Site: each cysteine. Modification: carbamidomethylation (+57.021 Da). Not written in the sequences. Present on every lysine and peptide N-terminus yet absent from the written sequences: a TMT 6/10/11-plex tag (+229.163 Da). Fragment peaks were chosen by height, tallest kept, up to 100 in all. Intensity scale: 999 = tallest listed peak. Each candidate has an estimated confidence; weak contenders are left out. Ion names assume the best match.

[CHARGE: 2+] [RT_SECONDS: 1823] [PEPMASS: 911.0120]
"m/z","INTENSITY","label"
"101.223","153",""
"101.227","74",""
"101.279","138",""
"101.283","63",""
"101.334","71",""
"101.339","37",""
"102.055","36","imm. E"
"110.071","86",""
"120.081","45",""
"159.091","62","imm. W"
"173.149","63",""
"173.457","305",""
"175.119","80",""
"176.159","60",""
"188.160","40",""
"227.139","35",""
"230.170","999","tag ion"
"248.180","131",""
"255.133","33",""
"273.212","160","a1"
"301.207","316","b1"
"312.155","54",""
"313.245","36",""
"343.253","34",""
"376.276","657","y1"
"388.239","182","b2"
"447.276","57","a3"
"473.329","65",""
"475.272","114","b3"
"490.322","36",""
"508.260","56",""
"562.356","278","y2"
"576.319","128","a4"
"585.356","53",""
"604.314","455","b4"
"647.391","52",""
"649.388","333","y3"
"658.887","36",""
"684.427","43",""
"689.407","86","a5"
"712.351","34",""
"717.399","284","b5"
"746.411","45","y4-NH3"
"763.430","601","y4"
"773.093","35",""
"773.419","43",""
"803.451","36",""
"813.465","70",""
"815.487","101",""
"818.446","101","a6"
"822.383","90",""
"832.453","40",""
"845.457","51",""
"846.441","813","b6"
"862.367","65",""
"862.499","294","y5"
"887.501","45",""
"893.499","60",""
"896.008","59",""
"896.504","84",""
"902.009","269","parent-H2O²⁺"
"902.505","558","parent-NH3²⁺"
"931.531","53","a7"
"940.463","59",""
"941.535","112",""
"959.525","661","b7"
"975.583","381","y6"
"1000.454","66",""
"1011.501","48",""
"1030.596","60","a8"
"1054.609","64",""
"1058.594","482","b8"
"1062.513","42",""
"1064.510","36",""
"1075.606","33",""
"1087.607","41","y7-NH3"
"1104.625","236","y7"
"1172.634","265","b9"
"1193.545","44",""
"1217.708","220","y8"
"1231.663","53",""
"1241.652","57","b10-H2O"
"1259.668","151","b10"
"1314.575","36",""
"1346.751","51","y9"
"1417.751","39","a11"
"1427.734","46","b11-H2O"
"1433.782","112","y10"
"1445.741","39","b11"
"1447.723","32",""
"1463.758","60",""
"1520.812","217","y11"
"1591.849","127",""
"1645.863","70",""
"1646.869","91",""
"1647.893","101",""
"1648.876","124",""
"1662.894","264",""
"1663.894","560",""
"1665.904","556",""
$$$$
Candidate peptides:
* ASSELELVNSWK (confidence 0.99)
Modifications: only the fixed ones
Elemental formula: C76[13C]8H135N17[15N]2O25
Calculated mass: 1820.0086 Da
Precursor mass error: +0.5 ppm
Cleavages seen: 11 of 11
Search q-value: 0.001
Neutral mass: 1820.009 Da
Termini: one end was not made by the enzyme
Order not fixed by the main ion series: none

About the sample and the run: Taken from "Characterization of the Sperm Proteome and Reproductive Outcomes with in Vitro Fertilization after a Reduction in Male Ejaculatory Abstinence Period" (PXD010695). Sample: Homo sapiens. Proteins were proteolysed with trypsin. These are HCD spectra acquired on Orbitrap Fusion.